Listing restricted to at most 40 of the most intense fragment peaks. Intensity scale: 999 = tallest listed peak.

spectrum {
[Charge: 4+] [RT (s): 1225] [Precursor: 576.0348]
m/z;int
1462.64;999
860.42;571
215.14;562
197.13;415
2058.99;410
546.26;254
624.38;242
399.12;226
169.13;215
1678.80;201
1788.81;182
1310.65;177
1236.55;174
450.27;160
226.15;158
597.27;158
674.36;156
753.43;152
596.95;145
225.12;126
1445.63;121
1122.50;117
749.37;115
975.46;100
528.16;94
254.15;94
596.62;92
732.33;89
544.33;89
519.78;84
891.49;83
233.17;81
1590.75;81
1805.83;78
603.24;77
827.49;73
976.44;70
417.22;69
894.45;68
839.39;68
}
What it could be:
#1 EIGPVQSKPENFDGEKQ[Deamidated]QNR (medium)
#2 EIGPVQSKPENFDGEKQQN[Deamidated]R (very low)
The site of the modification is ambiguous.
From protein: Uncharacterized protein (SMACR_00508, A0A8S9A3A0)
Location: 37-56
Neutral mass: 2300.110 Da
Matched peaks for the leading candidate: 417.22 [y3]; 546.26 [y4]; 674.36 [y5]; 860.42 [y7]; 975.46 [y8]; 1122.50 [y9]; 1236.55 [y10]; 1462.64 [y12]; 1590.75 [y13]; 839.39 [y14++]; 1805.83 [y15]; 2058.99 [y18]; 1445.63 [y12-NH3]; 1788.81 [y15-NH3]; 225.12 [b2-H2O]; 215.14 [a2]; 169.13 [internal PV-CO]; 197.13 [internal PV]; 226.15 [internal KP]; 254.15 [internal GPV]; 603.24 [internal PENFD]

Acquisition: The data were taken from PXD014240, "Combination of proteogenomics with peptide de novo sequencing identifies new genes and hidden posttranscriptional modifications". Organism of origin: Sordaria macrospora. Experimental condition: strain: R19027 (wild type); genotype: wild type; genome: PRJNA391581; material: mycelium; time: 7 days; medium: BMM liquid medium; method: trypsin digestion, pH 8. Proteins were cut into peptides with trypsin.